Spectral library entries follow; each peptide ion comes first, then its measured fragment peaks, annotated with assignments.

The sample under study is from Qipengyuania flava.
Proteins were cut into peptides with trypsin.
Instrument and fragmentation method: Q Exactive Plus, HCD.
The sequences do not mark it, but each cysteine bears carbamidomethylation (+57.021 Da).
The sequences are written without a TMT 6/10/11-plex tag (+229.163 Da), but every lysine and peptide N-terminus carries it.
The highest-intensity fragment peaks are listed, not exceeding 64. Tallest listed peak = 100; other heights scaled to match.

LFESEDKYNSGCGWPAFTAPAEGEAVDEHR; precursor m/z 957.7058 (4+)
120.081 27 imm F
132.081 8
141.102 32 internal PA-CO
159.091 55 imm W
169.097 60 internal PA
175.119 16 y1
216.113 5 internal GW-CO
230.169 21 intact tag
231.112 8
244.108 5 internal GW
298.138 13 internal PAE
302.150 7
312.177 27 y2
316.165 12 internal PAF
343.253 19 b1
399.201 28
417.215 10 internal PAFT
441.220 24 y3
488.251 6 internal PAFTA
490.325 9 b2
556.245 12 y4
605.278 37 y11++
619.367 8 b3
640.797 6 y12++
654.369 14 b7++
655.318 8 y5
687.862 6
711.339 7
726.351 20 y6
727.363 9
735.898 14 b8++
792.919 22 b9++
836.435 11 b10++
856.437 7 b11-NH3++
864.944 13 b11++
912.415 32 y8
927.963 7
930.954 11
931.474 8
944.957 18 b12++
950.470 10 b6
972.965 7
973.469 76 b13++
1002.487 6
1041.457 19 y9
1044.510 8
1050.506 7
1052.016 8
1052.512 69
1066.012 9
1066.510 78 b14++
1112.490 16 y10
1113.509 9 y28+++
1115.032 6 b15++
1150.549 20 b16++
1191.546 6 y11-H2O
1209.548 100 y11
1224.609 7
1266.104 6 b18-NH3++
1275.120 7
1280.586 14 y12
1381.628 16 y13
1382.654 10
1696.801 7 y16
Confidence: 99%

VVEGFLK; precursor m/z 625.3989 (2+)
120.081 8 imm F
136.076 8
152.107 3
173.150 3
175.156 4
184.060 3
187.144 3
188.159 9
197.128 3
215.139 3
216.098 24
230.170 100 intact tag
267.097 27
285.108 43
298.176 10
301.243 34 a1
303.118 16
315.166 7
329.238 40 b1
376.275 64 y1
394.231 7
395.721 3
398.190 15
416.203 8
428.305 18 b2
433.299 10
443.744 10
463.216 3
467.767 3
476.321 3
477.322 53
489.360 11 y2
490.318 4
497.329 7
499.238 23
517.250 4
557.347 16 b3
570.277 16
590.407 27
605.336 3
614.370 8 b4
627.362 7
636.425 3 y3
660.394 8
661.446 31
665.849 7
693.453 16 y4
731.411 4
732.480 18
733.466 8
761.434 13 b5
787.447 3
789.441 3
822.489 16 y5
823.506 4
833.519 13
834.534 3
874.520 13 b6
886.479 3
921.559 28 y6
934.517 3
1020.627 8
1091.664 15
1092.669 42
Confidence: 99%

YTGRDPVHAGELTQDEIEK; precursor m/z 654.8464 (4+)
101.071 8 imm Q
102.055 7 imm E
110.071 9 imm H
197.128 2 internal PV
215.139 5 internal LT
227.066 5 internal DE-H2O
230.113 3 internal TQ
230.170 22 intact tag
244.092 7 internal QD
244.158 3 y2-H2O++
245.076 8 internal DE
248.180 5
345.140 7 internal TQD
375.729 3
376.275 53 y1
385.876 5 b8+++
411.718 14 b5++
428.560 5 b10+++
448.803 3
462.242 10 internal PVHAG
462.799 6
471.575 33 b11+++
487.308 15 y2-H2O
495.780 5
499.939 6
504.319 5
505.317 100 y2
509.271 6 b12+++
509.603 7 b12+++ 13C
509.779 8 b7++
519.843 3
536.949 18
542.623 5
564.310 6
569.871 3
578.308 18 b8++
579.629 4
612.304 3
613.824 12 b9++
618.307 7
618.402 32 y3
619.412 8
623.978 14 b15+++
642.335 11 b10++
648.381 4
671.389 3
692.860 10
706.858 58 b11++
729.426 7 y4-H2O
747.447 11 y4
749.408 5
759.899 5
763.401 26 b12++
791.913 7
804.919 22 b13-H2O++
813.924 12 b13++
821.426 2
822.429 12 b5
862.469 18 y5
877.951 7 b14++
904.491 9
935.470 23 b15++
991.511 3
999.996 11 b16++
Confidence: 99%

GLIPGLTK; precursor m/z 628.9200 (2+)
110.072 1
115.004 1
118.821 1
120.081 11
125.144 1
136.075 1
155.082 2 internal PG
159.091 3
169.133 1
173.150 2
175.119 8
175.156 3
182.736 1
188.159 5
230.170 49 intact tag
248.181 9
257.882 1
259.197 2 a1
287.191 14 b1
295.437 2
315.258 2
372.280 20 a2
372.747 2 y5++
376.274 19 y1
399.274 2
400.223 2
400.275 71 b2
473.328 15
477.322 12 y2
484.358 2
485.364 21 a3
512.361 2
513.359 69 b3
515.305 2
529.359 2
541.789 3
586.350 3
588.353 7
589.365 8
590.402 3 y3
606.904 8
619.907 2 prec-H2O++
647.430 7 y4
667.435 3 b5
706.376 9
735.380 2
738.409 3
743.478 5
744.480 100 y5
752.516 2
780.517 2 b6
857.568 10 y6
863.968 3
881.563 2 b7
1098.703 9
1099.726 11
1100.711 15
1101.716 20
Confidence: 99%

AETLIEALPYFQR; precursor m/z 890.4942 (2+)
102.997 6
106.395 5
120.081 11 imm F
141.177 5
175.119 64 y1
230.170 100 intact tag
233.128 8 internal PY-CO
236.965 5
244.432 6
261.125 21 internal PY
273.212 28 a1
276.136 8 internal FQ
286.151 25 y2-NH3
301.207 58 b1
328.164 7
376.276 21
402.254 22 a2
416.193 10
430.249 74 b2
433.220 11 y3-NH3
443.760 10
479.281 8
531.294 45 b3
616.387 8 a4
644.378 84 b4
650.330 9
678.287 20
693.334 25 y5-NH3
694.352 7
710.360 56 y5
757.472 42 b5
823.445 13 y6
868.488 7 b6-H2O
868.990 9
881.499 27 prec-H2O++
886.507 59 b6
894.483 32 y7
957.550 79 b7
1023.528 51 y8
1070.628 67 b8
1136.610 39 y9
1249.700 12 y10
1350.731 39 y11
1479.771 23 y12
1480.756 13
1550.817 13
1605.832 9
1621.849 35
1622.868 60
1623.850 67
Confidence: 99%